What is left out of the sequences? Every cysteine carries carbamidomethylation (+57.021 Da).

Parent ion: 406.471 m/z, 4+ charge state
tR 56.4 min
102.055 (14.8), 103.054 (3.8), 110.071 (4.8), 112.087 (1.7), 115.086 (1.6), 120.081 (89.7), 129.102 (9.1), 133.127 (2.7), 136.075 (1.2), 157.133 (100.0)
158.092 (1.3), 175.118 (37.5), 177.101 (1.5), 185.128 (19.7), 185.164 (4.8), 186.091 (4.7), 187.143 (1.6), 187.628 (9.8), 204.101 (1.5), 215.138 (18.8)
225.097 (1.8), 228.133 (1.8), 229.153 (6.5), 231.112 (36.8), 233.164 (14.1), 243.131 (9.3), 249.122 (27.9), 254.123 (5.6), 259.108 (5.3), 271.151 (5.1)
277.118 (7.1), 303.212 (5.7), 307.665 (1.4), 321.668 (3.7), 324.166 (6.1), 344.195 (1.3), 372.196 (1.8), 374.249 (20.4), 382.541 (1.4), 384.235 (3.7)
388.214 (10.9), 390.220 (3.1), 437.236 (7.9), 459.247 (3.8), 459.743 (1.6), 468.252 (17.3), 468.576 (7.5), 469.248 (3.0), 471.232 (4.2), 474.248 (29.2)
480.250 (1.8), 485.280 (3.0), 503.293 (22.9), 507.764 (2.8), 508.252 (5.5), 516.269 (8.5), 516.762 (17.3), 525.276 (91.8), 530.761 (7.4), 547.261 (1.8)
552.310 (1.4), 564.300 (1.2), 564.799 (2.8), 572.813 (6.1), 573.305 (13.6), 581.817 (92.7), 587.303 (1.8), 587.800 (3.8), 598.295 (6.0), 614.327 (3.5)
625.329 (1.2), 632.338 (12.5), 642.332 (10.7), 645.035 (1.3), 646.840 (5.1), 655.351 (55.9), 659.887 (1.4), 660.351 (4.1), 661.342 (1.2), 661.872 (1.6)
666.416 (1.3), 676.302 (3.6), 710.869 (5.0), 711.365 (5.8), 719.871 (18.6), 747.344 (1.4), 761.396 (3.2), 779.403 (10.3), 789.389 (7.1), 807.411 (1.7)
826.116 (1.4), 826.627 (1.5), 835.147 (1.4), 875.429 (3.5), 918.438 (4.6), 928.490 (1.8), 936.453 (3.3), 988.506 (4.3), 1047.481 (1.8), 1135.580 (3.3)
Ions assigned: 175.12 y1+ +R; 303.21 y2+ +K; 374.25 y3+ +A; 187.63 y3++; 503.29 y4+ +E; 632.34 y5+ +E; 779.40 y6+ +F; 468.25 y7++ +R; 525.28 y8++ +N; 581.82 y9++ +L; 388.21 y9+++; 655.35 y10++ +F; 437.24 y10+++; 719.87 y11++ +E; 480.25 y11+++; 185.13 b2+ +AL; 158.09 y1-NH3+; 485.28 y4-H2O+; 614.33 y5-H2O+; 307.67 y5-H2O++; 761.40 y6-H2O+; 459.25 y7-H2O++; 459.74 y7-NH3++; 516.27 y8-H2O++; 516.76 y8-NH3++; 572.81 y9-H2O++; 573.31 y9-NH3++; 646.84 y10-NH3++; 710.87 y11-H2O++; 711.37 y11-NH3++; 157.13 a2+; 215.14 int(LE-CO); 228.13 int(LN); 243.13 int(LE); 249.12 int(EF-CO); 259.11 int(EF-H2O); 271.15 int(NR); 277.12 int(EF); 384.24 int(LNR); 547.26 int(NRFE); 102.06 imm. E; 112.09 imm. R-NH3; 120.08 imm. F
Sequence: ALEFLNRFEEAKR
Estimated confidence: very strong
Next best: -
Modifications: none | Elemental formula: C73H115N21O21 | Calculated mass: 1621.8576 Da | Explained intensity: 76% | Bonds covered: 11 of 12 | Protein match: Stress-induced-phosphoprotein 1 (STIP1, P31948) | Protein positions: 81-93 | Taxon: Homo sapiens | Observed mass: 1621.855 Da | Residues the ladder does not order: A1-L2

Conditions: The sample was obtained from Homo sapiens. Conditions of this sample: extract: whole proteome; method: triplex SILAC (light/medium/heavy), basic reversed-phase fractionation, Q Exactive; silac mix: light lenalidomide 1 uM, medium lenalidomide 10 uM, heavy DMSO; fraction: 17. Fragmentation method: HCD.